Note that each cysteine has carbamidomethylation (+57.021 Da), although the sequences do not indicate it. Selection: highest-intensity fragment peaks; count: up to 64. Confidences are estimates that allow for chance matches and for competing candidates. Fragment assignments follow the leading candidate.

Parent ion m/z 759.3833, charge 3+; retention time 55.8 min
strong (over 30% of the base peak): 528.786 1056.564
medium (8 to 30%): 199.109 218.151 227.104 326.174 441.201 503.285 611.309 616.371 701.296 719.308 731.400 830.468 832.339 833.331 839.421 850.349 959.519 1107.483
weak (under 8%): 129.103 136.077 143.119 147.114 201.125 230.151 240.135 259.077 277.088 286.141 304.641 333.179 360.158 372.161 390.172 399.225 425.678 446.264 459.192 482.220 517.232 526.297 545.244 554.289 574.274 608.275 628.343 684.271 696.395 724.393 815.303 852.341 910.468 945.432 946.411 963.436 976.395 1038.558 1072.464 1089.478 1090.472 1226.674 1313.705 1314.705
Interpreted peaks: 147.114 [y1 +K], 218.151 [y2 +A], 333.179 [y3 +D], 446.264 [y4 +I], 503.285 [y5 +G], 616.371 [y6 +L], 731.400 [y7 +D], 830.468 [y8 +V], 959.519 [y9 +E], 1056.564 [y10 +P], 528.786 [y10^2+], 1226.674 [y12 +GI], 1313.705 [y13 +S], 277.088 [b2 +EM[Oxidation]], 390.172 [b3 +L], 719.308 [b6 +SNQ], 850.349 [b7 +M], 963.436 [b8 +L], 1107.483 [b10 +SG], 129.103 [y1-H2O], 201.125 [y2-NH3], 1038.558 [y10-H2O], 259.077 [b2-H2O], 326.174 [b3-CH4SO], 372.161 [b3-H2O], 459.192 [b4-H2O], 701.296 [b6-H2O], 832.339 [b7-H2O], 833.331 [b7-NH3], 945.432 [b8-H2O], 946.411 [b8-NH3], 1089.478 [b10-H2O], 1090.472 [b10-NH3], 199.109 [int PE-CO], 227.104 [int PE], 286.141 [int DLG], 399.225 [int DLGI], 441.201 [int PEVD], 554.289 [int PEVDL], 611.309 [int PEVDLG], 1314.705 [y13 13C]
Candidate: EM[Oxidation]LSNQMLSGIPEVDLGIDAK
Estimated confidence: 99%
Modified residues: oxidation on M2
Mass error: +9.0 ppm
From protein: Splicing factor C9orf78 (C9orf78, Q9NZ63)
Location: 163-183
Measured neutral mass: 2275.128 Da

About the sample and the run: Sample: Homo sapiens. Fragmentation by HCD.